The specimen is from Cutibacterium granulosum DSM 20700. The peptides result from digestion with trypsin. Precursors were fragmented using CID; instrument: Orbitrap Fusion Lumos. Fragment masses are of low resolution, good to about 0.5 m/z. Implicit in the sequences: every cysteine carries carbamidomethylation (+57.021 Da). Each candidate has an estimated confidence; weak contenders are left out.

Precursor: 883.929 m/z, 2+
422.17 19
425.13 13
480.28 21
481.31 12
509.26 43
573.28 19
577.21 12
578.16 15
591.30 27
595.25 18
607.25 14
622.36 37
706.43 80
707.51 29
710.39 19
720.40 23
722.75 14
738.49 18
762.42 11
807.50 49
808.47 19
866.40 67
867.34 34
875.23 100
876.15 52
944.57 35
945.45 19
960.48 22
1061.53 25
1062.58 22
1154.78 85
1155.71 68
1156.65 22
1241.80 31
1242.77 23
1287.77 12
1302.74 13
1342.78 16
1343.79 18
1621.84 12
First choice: CYTTSPIHTPESFVK
Reliability: 0.99
Chemical formula: C79H119N19O25S | Theoretical neutral mass: 1765.8345 Da | Matched intensity: 62% | Bonds covered: 9 of 14 | Protein: Oxaloacetate decarboxylase (H641_04583, U1FCV3) | Position in protein: 146-160 | Termini: one end was not made by the enzyme | Stretches of unproven order: C1-Y2, P10-E11, S12-K15
Identified fragments:
425.13: b3
480.28: y4
578.16: y10 2+
591.30: y5-H2O
595.25: b5-H2O
706.43: y6
707.51: y6 isotope
710.39: b6
722.75: y13 2+
807.50: y7
808.47: y7 isotope
875.23: prec-H2O 2+
944.57: y8
945.45: y8 isotope
960.48: b8
1061.53: b9
1154.78: y10
1155.71: y10 isotope
1241.80: y11
1242.77: y11 isotope
1287.77: b11
1342.78: y12